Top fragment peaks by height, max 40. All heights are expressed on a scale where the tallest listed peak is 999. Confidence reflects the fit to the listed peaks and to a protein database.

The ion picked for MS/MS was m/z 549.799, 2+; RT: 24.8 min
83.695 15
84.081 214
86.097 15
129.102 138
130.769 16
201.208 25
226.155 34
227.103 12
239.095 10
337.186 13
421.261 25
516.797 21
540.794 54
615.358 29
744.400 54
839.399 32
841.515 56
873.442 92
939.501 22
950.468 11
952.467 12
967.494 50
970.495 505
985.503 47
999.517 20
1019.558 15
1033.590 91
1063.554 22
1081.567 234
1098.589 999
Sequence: KPEEQRQAL (confidence 99%)
PTMs: none | Chemical formula: C46H79N15O16 | Explained intensity: 73% | Bonds covered: 5 of 8 | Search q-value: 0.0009 | Taxon: Homo sapiens | Measured neutral mass: 1097.583 Da
What each peak is:
y5	615.358
y6 +E	744.400
y7 +E	873.442
y8 +P	970.495
b2 +KP	226.155
b8	967.494
b3-H2O	337.186
b8-NH3	950.468
a8	939.501
parent-H2O++	540.794
parent	1098.589
imm. K-NH3	84.081
imm. L/I	86.097

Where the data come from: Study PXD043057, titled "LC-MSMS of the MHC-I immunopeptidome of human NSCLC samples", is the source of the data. The sample analysed here came from Homo sapiens. Sample details: material: lung tumor tissue; clinical group: non-small cell lung carcinoma; extract: MHC class I immunoprecipitation (W6/32), eluted peptides. Digestion: none; peptides measured without protease treatment. Mass spectrometer: orbitrap.